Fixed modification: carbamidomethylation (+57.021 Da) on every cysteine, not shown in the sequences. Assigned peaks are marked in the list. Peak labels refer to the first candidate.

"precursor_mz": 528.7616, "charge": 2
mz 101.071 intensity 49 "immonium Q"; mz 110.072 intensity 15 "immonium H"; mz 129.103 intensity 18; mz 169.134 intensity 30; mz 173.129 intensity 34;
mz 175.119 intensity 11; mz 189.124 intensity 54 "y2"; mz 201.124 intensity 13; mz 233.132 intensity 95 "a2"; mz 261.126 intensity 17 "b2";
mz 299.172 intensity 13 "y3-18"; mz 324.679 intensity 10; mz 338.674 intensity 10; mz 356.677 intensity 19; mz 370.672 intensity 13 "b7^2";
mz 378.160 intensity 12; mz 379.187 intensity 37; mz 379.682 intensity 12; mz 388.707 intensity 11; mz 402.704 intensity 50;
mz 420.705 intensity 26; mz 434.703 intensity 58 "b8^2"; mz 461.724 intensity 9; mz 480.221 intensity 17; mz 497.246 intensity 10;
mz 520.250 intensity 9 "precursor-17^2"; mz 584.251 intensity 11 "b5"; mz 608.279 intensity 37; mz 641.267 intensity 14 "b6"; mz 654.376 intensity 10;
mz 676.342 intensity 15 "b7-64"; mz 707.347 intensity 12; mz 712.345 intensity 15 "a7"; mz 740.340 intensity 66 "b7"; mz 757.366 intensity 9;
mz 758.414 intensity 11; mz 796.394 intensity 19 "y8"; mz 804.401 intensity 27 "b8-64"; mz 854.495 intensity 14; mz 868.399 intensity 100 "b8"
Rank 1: M[Oxidation]IGEHGVQVA (confidence 99%)
Molecular formula: C44H73N13O15S | Precursor error: +1.6 ppm | Share of listed intensity explained: 58% | Cleavages seen: 5 of 9 | Termini: one end was not made by the enzyme | Order not shown by the fragments: M1-I2, G3-H5, V9-A10

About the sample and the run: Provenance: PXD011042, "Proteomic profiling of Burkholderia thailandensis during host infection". Organisms in this study: Homo sapiens and Burkholderia thailandensis. Recorded for this sample: extract: total lysate (input); fraction: gel band 10. Enzymatic digestion was performed using trypsin. For these measurements the instrument was Q Exactive.